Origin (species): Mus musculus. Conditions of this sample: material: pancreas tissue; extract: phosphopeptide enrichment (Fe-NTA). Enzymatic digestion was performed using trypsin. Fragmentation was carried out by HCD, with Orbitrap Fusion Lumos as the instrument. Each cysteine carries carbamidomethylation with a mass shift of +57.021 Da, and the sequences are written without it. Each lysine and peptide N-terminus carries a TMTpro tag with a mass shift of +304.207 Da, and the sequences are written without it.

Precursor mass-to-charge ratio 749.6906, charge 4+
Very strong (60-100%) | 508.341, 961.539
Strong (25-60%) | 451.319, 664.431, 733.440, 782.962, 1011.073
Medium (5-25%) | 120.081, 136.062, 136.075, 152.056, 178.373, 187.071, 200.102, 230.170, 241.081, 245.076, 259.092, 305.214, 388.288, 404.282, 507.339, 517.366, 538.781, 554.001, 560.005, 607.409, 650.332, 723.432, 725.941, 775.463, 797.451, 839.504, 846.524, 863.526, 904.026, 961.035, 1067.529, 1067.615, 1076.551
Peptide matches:
1. VISELNGKNIEDVIAQGVGK	90%
Modified residues: only the fixed ones
Elemental formula: C114[13C]21H230N28[15N]6O40
Share of listed intensity explained: 44%
Bonds covered: 9 of 19
Labelled peaks: 200.10 int AQ, 245.08 int ED, 305.21 cleaved tag, 404.28 b1, 451.32 y1, 508.34 y2, 517.37 b2, 607.41 y3, 664.43 y4, 733.44 b4, 775.46 y5-NH3, 846.52 b5, 863.53 y6